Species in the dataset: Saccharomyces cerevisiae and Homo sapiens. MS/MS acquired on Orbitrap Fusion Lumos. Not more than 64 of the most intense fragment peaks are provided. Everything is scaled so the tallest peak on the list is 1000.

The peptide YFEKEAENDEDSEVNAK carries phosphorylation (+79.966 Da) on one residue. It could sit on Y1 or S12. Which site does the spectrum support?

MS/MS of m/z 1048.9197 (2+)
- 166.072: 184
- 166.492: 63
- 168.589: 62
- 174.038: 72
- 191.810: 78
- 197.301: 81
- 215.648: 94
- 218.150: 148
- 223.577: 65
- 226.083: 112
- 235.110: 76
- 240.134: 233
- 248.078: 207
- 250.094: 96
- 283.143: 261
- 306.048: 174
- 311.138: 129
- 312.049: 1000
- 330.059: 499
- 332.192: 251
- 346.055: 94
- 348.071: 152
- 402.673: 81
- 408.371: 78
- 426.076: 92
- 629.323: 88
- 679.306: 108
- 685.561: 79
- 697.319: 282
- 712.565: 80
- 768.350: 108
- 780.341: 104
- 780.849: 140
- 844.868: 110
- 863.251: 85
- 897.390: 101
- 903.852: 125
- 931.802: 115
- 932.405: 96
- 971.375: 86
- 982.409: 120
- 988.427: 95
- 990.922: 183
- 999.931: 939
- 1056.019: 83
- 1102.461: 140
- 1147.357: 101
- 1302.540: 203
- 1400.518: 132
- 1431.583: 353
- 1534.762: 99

site: S12 | peptide: YFEKEAENDEDS[Phospho]EVNAK. The fragment evidence, b2 at 311.138, b5 at 697.319 and y12 at 1400.518, agrees with S12 but not with Y1.

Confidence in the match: 0.99
Peak labels:
| m/z | ion |
|---|---|
| 218.150 | y2 |
| 332.192 | y3 |
| 971.375 | y8 |
| 1400.518 | y12 |
| 311.138 | b2 |
| 697.319 | b5 |
| 768.350 | b6 |
| 897.390 | b7 |
| 629.323 | y6-H3PO4 |
| 988.427 | y9-H3PO4 |
| 1102.461 | y10-H3PO4 |
| 1302.540 | y12-H3PO4 |
| 1431.583 | y13-H3PO4 |
| 780.341 | y14-H3PO4^2 |
| 844.868 | y15-H3PO4^2 |
| 679.306 | b5-H2O |
| 283.143 | a2 |
| 999.931 | p-H3PO4^2 |
| 780.849 | y14-H3PO4^2 M+1 |